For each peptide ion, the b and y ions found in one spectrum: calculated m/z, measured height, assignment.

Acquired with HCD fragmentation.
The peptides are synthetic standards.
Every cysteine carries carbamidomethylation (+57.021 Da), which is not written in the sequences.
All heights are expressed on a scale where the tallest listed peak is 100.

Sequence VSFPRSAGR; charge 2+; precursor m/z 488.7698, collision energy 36
* 175.12, 100 (y1)
* 187.11, 54 (b2)
* 232.14, 9 (y2)
* 303.18, 13 (y3)
* 322.19, 55 (y6²⁺)
* 390.21, 53 (y4)
* 395.72, 38 (y7²⁺)
* 439.24, 44 (y8²⁺)
* 643.36, 17 (y6)
* 745.40, 4 (b7)
* 790.43, 4 (y7)
* 802.42, 30 (b8)
* 877.46, 9 (y8)

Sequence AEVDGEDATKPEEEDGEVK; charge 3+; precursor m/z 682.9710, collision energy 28
* 147.11, 6 (y1)
* 201.09, 85 (b2)
* 246.18, 10 (y2)
* 300.16, 9 (b3)
* 415.18, 5 (b4)
* 432.25, 9 (y4)
* 516.23, 8 (y9²⁺)
* 547.27, 3 (y5)
* 580.28, 4 (y10²⁺)
* 630.80, 5 (y11²⁺)
* 666.32, 11 (y12²⁺)
* 676.31, 3 (y6)
* 723.83, 22 (y13²⁺)
* 788.35, 8 (y14²⁺)
* 805.36, 2 (y7)
* 816.87, 53 (y15²⁺)
* 874.38, 100 (y16²⁺)
* 888.36, 2 (b9)
* 923.91, 98 (y17²⁺)
* 988.43, 5 (y18²⁺)
* 1031.45, 28 (y9)
* 1159.55, 4 (y10)
* 1260.60, 2 (y11)

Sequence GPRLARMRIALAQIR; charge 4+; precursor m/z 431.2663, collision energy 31
* 155.08, 6 (b2)
* 175.12, 100 (y1)
* 208.63, 2 (y3²⁺)
* 244.15, 5 (y4²⁺)
* 288.20, 39 (y2)
* 311.18, 3 (b3)
* 313.52, 16 (b8³⁺)
* 326.21, 12 (b6²⁺)
* 336.21, 11 (y6²⁺)
* 374.89, 10 (b10³⁺)
* 412.59, 7 (b11³⁺)
* 416.26, 68 (y3)
* 424.27, 7 (b4)
* 433.60, 5 (y11³⁺)
* 436.27, 22 (b12³⁺)
* 469.78, 5 (b8²⁺)
* 471.29, 23 (y12³⁺)
* 478.95, 79 (b13³⁺)
* 487.30, 79 (y4)
* 516.65, 16 (b14³⁺)
* 523.33, 15 (y13³⁺)
* 536.33, 25 (y9²⁺)
* 600.38, 19 (y5)
* 618.38, 9 (b11²⁺)
* 653.90, 12 (b12²⁺)
* 671.42, 9 (y6)
* 717.93, 14 (b13²⁺)
* 784.50, 5 (y7)

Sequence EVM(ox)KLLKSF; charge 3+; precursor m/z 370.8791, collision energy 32
* 166.09, 100 (y1)
* 253.12, 36 (y2)
* 368.24, 10 (y6²⁺)
* 381.21, 86 (y3)
* 441.76, 15 (y7²⁺)
* 494.30, 38 (y4)
* 607.38, 14 (y5)
* 735.48, 8 (y6)

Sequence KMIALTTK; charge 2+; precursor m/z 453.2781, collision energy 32
* 147.11, 33 (y1)
* 248.16, 39 (y2)
* 260.14, 11 (b2)
* 323.71, 1 (y6²⁺)
* 349.21, 46 (y3)
* 373.23, 7 (b3)
* 389.23, 1 (y7²⁺)
* 444.26, 15 (b4)
* 462.29, 22 (y4)
* 533.33, 52 (y5)
* 557.35, 8 (b5)
* 646.41, 99 (y6)
* 658.40, 4 (b6)
* 759.44, 10 (b7)
* 777.45, 100 (y7)

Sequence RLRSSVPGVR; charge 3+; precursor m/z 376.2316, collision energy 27
* 175.12, 36 (y1)
* 213.65, 12 (b3²⁺)
* 214.63, 33 (y4²⁺)
* 257.17, 7 (b4²⁺)
* 264.17, 1 (y5²⁺)
* 270.19, 1 (b2)
* 274.19, 1 (y2)
* 300.68, 9 (b5²⁺)
* 331.21, 10 (y3)
* 350.22, 13 (b6²⁺)
* 398.74, 2 (b7²⁺)
* 427.25, 53 (b8²⁺)
* 428.26, 100 (y4)
* 476.79, 41 (b9²⁺)
* 485.79, 23 (y9²⁺)
* 527.33, 7 (y5)
* 614.36, 7 (y6)
* 699.43, 1 (b6)
* 701.39, 8 (y7)
* 853.50, 3 (b8)

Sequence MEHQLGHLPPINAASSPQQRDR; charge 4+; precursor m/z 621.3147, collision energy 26
* 175.12, 4 (y1)
* 261.09, 2 (b2)
* 398.15, 1 (b3)
* 417.19, 17 (b7²⁺)
* 473.73, 21 (b8²⁺)
* 480.58, 2 (y13³⁺)
* 512.93, 100 (y14³⁺)
* 522.26, 5 (b9²⁺)
* 522.76, 3 (y9²⁺)
* 526.21, 1 (b4)
* 558.28, 5 (y10²⁺)
* 570.78, 2 (b10²⁺)
* 615.30, 16 (y11²⁺)
* 627.33, 2 (b11²⁺)
* 653.02, 4 (y18³⁺)
* 671.84, 2 (y12²⁺)
* 695.70, 2 (y19³⁺)
* 696.31, 2 (b6)
* 719.87, 1 (b13²⁺)
* 720.37, 21 (y13²⁺)
* 741.39, 8 (y20³⁺)
* 755.39, 2 (b14²⁺)
* 768.90, 61 (y14²⁺)
* 784.40, 3 (y21³⁺)
* 825.44, 3 (y15²⁺)
* 833.37, 9 (b7)
* 946.46, 22 (b8)

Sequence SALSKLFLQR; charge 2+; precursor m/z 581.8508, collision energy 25
* 159.08, 21 (b2)
* 175.12, 18 (y1)
* 272.16, 29 (b3)
* 303.18, 15 (y2)
* 359.19, 33 (b4)
* 402.76, 14 (y6²⁺)
* 416.26, 21 (y3)
* 446.27, 48 (y7²⁺)
* 487.29, 16 (b5)
* 494.79, 1 (b9²⁺)
* 502.82, 100 (y8²⁺)
* 538.33, 17 (y9²⁺)
* 563.33, 72 (y4)
* 600.37, 35 (b6)
* 676.41, 98 (y5)
* 747.44, 9 (b7)
* 804.51, 34 (y6)
* 860.52, 6 (b8)
* 891.54, 57 (y7)
* 988.58, 7 (b9)
* 1004.63, 12 (y8)

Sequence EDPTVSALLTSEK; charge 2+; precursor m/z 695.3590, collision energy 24
* 147.11, 2 (y1)
* 245.08, 6 (b2)
* 276.16, 1 (y2)
* 342.13, 1 (b3)
* 363.19, 4 (y3)
* 443.18, 2 (b4)
* 464.24, 6 (y4)
* 542.25, 5 (b5)
* 573.32, 100 (y11²⁺)
* 577.32, 7 (y5)
* 629.28, 1 (b6)
* 630.84, 2 (y12²⁺)
* 690.40, 8 (y6)
* 700.31, 1 (b7)
* 761.44, 11 (y7)
* 813.40, 1 (b8)
* 848.47, 55 (y8)
* 926.48, 1 (b9)
* 947.54, 12 (y9)
* 1027.53, 1 (b10)
* 1048.59, 6 (y10)
* 1145.64, 11 (y11)
* 1243.61, 1 (b12)

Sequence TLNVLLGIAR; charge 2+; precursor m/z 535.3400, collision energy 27
* 175.12, 3 (y1)
* 215.14, 34 (b2)
* 246.16, 5 (y2)
* 321.72, 1 (y6²⁺)
* 329.18, 32 (b3)
* 359.24, 4 (y3)
* 416.26, 51 (y4)
* 428.25, 20 (b4)
* 484.82, 1 (y9²⁺)
* 529.35, 53 (y5)
* 541.33, 9 (b5)
* 642.43, 81 (y6)
* 654.42, 3 (b6)
* 711.44, 1 (b7)
* 741.50, 27 (y7)
* 855.54, 100 (y8)
* 968.63, 1 (y9)

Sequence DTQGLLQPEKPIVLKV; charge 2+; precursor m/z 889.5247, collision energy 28
* 246.18, 46 (y2)
* 345.14, 5 (b3)
* 359.27, 18 (y3)
* 402.16, 41 (b4)
* 458.33, 6 (y4)
* 511.83, 5 (y9²⁺)
* 515.25, 51 (b5)
* 628.33, 40 (b6)
* 668.47, 14 (y6)
* 710.40, 13 (b13²⁺)
* 717.46, 9 (y13²⁺)
* 756.39, 25 (b7)
* 781.49, 15 (y14²⁺)
* 796.57, 6 (y7)
* 832.01, 6 (y15²⁺)
* 1022.66, 100 (y9)
* 1150.72, 19 (y10)
* 1263.80, 21 (y11)
* 1419.78, 9 (b13)
* 1532.87, 7 (b14)